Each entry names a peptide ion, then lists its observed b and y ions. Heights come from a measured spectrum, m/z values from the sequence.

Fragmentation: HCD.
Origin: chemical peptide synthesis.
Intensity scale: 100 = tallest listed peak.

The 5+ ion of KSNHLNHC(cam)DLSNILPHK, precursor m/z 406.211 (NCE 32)
381.2245 [100] y3
553.7435 [68] b9 2+
284.1717 [53] y2
653.8015 [27] b11 2+
610.2855 [25] b10 2+
710.8229 [22] b12 2+
369.4980 [21] b9 3+
147.1128 [15] y1
416.2146 [10] b7 2+
494.3085 [9] y4
191.1159 [8] y3 2+
831.4220 [7] b7
467.2361 [5] b4
496.2300 [5] b8 2+
580.3202 [5] b5
436.2034 [3] b11 3+
247.6579 [2] y4 2+
474.2177 [2] b12 3+
607.3926 [2] y5

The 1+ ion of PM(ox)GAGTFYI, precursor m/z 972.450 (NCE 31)
373.1540 [100] b4
245.0954 [86] b2
302.1169 [82] b3
430.1755 [31] b5
678.2916 [28] b7
841.3549 [25] b8
295.1652 [22] y2
531.2231 [19] b6
728.3614 [14] y7
442.2336 [12] y3

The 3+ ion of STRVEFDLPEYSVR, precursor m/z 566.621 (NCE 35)
835.3945 [100] b7
750.3781 [69] y6
524.2827 [36] y4
375.6927 [31] y6 2+
653.3253 [31] y5
948.4785 [15] b8
573.2991 [13] b5
175.1190 [8] y1
361.2194 [6] y3
720.3675 [5] b6
345.1881 [4] b3
418.2009 [2] b7 2+
863.4622 [2] y7
274.1874 [1] y2
444.2565 [1] b4

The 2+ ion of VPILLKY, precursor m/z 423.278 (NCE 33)
373.7442 [100] y6 2+
310.1761 [67] y2
536.3442 [51] y4
182.0812 [34] y1
649.4283 [30] y5
423.2602 [25] y3
197.1284 [17] b2
746.4811 [16] y6
310.2125 [5] b3

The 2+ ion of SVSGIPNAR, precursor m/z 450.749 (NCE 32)
714.3893 [100] y7
457.2518 [75] y4
187.1077 [22] b2
627.3573 [17] y6
175.1190 [15] y1
229.1295 [5] y4 2+
331.1612 [5] b4
570.3358 [4] y5
274.1397 [2] b3
360.1990 [2] y3
246.1561 [1] y2
726.3781 [1] b8

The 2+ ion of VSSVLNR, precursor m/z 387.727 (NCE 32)
675.3784 [100] y6
588.3464 [83] y5
175.1190 [42] y1
402.2459 [38] y3
187.1077 [22] b2
501.3144 [18] y4
289.1619 [10] y2
274.1397 [4] b3

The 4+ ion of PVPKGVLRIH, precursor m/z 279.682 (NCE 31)
538.3460 [100] y4
156.0768 [80] y1
694.4359 [80] y6
197.1284 [56] b2
425.2619 [31] y3
307.1994 [30] y8 3+
347.7216 [30] y6 2+
269.6766 [29] y4 2+
411.7690 [24] y7 2+
269.1608 [17] y2
319.2108 [14] y5 2+
637.4144 [12] y5
822.5308 [12] y7
460.2954 [5] y8 2+
294.1812 [4] b3
211.6417 [2] b4 2+

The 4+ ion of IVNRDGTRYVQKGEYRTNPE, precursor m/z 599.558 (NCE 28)
717.7067 [100] b18 3+
245.1132 [63] y2
599.9675 [63] y15 3+
593.9761 [21] b15 3+
598.3307 [21] b5
651.8493 [21] b11 2+
715.8968 [16] b12 2+
965.4323 [16] y8
148.0604 [11] y1
539.6216 [5] b14 3+
587.8200 [5] b10 2+
779.3682 [5] y6

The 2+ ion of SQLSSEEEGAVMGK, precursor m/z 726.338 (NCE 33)
216.0979 [100] b2
1123.4935 [32] y11
335.1747 [22] y3
1236.5776 [20] y12
204.1343 [16] y2
329.1819 [15] b3
1036.4615 [15] y10
434.2432 [13] y4
562.3018 [13] y6
820.3869 [10] y8
691.3444 [8] y7
949.4295 [7] y9
147.1128 [6] y1
416.2140 [3] b4
505.2803 [3] y5
1018.4324 [2] b10

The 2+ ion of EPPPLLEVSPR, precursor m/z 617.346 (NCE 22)
504.2979 [100] y9 2+
587.3148 [18] y5
359.2037 [15] y3
1007.5884 [12] y9
700.3988 [10] y6
458.2722 [9] y4
910.5356 [8] y8
272.1717 [7] y2
552.8242 [4] y10 2+
227.1026 [3] b2
813.4828 [1] y7

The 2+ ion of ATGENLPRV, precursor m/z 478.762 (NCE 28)
784.4312 [100] y7
371.2401 [46] y3
598.3671 [39] y5
173.0921 [26] b2
484.3242 [16] y4
727.4097 [12] y6
443.2431 [9] y8 2+
885.4789 [5] y8
118.0863 [3] y1
274.1874 [3] y2
359.1561 [3] b4
392.7192 [2] y7 2+
586.2831 [2] b6
473.1991 [1] b5

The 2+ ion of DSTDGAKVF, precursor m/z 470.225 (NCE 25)
636.3351 [100] y6
166.0863 [71] y1
737.3828 [69] y7
521.3082 [64] y5
774.3629 [55] b8
203.0663 [45] b2
369.1951 [39] y7 2+
393.2496 [14] y3
265.1547 [13] y2
547.1995 [12] b6
675.2944 [12] b7
464.2867 [10] y4
318.6712 [6] y6 2+
419.1409 [6] b4
304.1139 [4] b3
412.7111 [4] y8 2+
476.1623 [2] b5
824.4149 [1] y8

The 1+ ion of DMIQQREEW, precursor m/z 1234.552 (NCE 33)
1119.5251 [100] y8
1030.4623 [30] b8
247.0747 [22] b2
360.1588 [22] b3
772.3770 [22] b6
488.2173 [12] b4
901.4196 [12] b7
747.3420 [9] y5
619.2834 [8] y4
616.2759 [6] b5
875.4006 [5] y6
988.4847 [5] y7
205.0972 [3] y1
463.1823 [2] y3

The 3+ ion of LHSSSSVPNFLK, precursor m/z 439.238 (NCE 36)
618.3610 [100] y5
251.1503 [97] b2
521.3082 [27] y4
407.2653 [24] y3
338.1823 [23] b3
147.1128 [22] y1
599.2784 [21] b6
309.6841 [18] y5 2+
260.1969 [16] y2
425.2143 [9] b4
512.2463 [3] b5
261.1577 [2] y4 2+